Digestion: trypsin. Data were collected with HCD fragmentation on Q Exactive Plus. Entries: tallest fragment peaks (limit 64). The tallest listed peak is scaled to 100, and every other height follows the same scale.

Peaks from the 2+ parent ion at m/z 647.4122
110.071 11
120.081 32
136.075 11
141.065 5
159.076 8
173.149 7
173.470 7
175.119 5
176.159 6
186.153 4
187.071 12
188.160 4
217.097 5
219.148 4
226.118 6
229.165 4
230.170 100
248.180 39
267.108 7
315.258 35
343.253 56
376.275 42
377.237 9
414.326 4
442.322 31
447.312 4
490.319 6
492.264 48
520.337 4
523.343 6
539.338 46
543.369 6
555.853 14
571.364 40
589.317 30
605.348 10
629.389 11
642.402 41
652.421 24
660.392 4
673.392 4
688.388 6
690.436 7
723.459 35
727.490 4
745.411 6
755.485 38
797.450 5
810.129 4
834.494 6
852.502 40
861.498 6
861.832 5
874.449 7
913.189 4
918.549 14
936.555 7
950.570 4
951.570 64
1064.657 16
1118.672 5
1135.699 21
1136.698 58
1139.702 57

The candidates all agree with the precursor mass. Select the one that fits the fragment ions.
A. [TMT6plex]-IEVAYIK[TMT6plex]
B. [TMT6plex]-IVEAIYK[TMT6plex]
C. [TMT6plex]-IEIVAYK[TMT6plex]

The answer is B, [TMT6plex]-IVEAIYK[TMT6plex]. Compare the matched b and y ions: 8 for A, 12 for B and 6 for C.

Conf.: 0.99
Fragment matches:
136.075  imm(Y)
230.170  cleaved tag
315.258  a1+
343.253  b1+
376.275  y1+
414.326  a2+
442.322  b2+
539.338  y2+
543.369  a3+
571.364  b3+
642.402  b4+
652.421  y3+
723.459  y4+
727.490  a5+
755.485  b5+
834.494  y5-H2O+
852.502  y5+
918.549  b6+
951.570  y6+